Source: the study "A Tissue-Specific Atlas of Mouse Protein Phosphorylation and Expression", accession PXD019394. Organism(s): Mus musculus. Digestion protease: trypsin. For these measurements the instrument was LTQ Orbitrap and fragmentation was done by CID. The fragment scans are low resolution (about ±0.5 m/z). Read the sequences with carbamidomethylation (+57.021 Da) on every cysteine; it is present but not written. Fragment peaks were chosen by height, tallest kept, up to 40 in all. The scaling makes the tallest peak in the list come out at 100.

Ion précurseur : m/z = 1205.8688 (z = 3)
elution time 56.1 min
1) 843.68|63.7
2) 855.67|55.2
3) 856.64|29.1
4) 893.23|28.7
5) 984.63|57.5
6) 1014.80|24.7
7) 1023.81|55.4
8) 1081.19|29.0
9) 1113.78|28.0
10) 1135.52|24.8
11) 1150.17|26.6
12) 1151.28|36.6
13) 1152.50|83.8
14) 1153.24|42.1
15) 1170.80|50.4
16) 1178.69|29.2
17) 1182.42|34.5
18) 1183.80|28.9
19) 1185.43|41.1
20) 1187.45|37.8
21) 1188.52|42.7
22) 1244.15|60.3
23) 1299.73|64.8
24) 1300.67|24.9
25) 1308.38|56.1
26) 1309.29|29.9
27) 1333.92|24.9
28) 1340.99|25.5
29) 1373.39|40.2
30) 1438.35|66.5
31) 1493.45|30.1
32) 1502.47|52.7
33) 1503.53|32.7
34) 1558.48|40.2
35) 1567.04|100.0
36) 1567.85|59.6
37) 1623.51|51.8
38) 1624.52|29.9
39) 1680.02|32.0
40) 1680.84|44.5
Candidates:
1. QELLEEEEEGEEEEEVKEEGEEGEEVGLQPR [highly likely]
Molecular formula: C148H231N37O68; Theoretical neutral mass: 3614.5755 Da; Neutral mass: 3614.585 Da; Order taken from the database: Q1-E2, G10-E11, K17-E19, G23-R31
Peak assignments: y9+ = 984.63; y10+ = 1113.78; y12+ = 1299.73; y15++ = 843.68; y16++ = 893.23; y20++ = 1151.28; y22++ = 1244.15; y23++ = 1308.38; y24++ = 1373.39; y26++ = 1502.47; y27++ = 1567.04; y28++ = 1623.51; y29++ = 1680.02; b20++ = 1187.45; b19-H2O++ = 1150.17; b20-H2O++ = 1178.69; y12+ isotope = 1300.67